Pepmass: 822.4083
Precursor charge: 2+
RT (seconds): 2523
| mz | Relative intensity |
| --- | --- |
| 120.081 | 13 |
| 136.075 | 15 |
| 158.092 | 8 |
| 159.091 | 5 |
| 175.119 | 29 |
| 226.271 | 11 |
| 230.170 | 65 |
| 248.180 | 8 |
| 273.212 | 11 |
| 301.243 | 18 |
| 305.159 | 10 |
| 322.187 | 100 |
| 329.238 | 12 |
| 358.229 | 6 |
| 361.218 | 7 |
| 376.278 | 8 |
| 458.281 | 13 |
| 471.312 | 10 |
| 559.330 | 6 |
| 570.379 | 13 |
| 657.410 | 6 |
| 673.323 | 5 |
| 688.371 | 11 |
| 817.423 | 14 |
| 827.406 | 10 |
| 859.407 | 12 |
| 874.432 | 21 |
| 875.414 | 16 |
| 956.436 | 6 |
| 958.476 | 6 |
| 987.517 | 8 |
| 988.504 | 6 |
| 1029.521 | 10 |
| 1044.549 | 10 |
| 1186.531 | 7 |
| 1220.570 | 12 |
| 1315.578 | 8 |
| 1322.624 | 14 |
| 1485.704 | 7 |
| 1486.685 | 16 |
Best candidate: [TMT6plex]-VETEEGIGYDFR
Confidence: 0.99
Mods: a TMT 6/10/11-plex tag on the N-terminus
Monoisotopic mass: 1642.8042 Da
Intensity explained: 70%
Measured neutral mass: 1642.802 Da
Annotation:
- imm F, 120.081
- imm Y, 136.075
- y1-17, 158.092
- y1, 175.119
- whole tag, 230.170
- a1, 301.243
- y2-17, 305.159
- y2, 322.187
- b1, 329.238
- b2, 458.281
- b3, 559.330
- b4, 688.371
- b5, 817.423
- y7, 827.406
- b6, 874.432
- y8, 956.436
- b7, 987.517
- b8, 1044.549
- y10, 1186.531
- y11, 1315.578
- b10, 1322.624

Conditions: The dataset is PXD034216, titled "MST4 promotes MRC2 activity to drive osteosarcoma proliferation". The sample comes from Homo sapiens. Recorded for this sample: strain: SaOS-2; material: osteosarcoma cells; tmt mix: MST4 overexpression and empty vector control, three replicates each. The protein sample was treated with trypsin for digestion. Instrument = Orbitrap Fusion; fragmentation = HCD.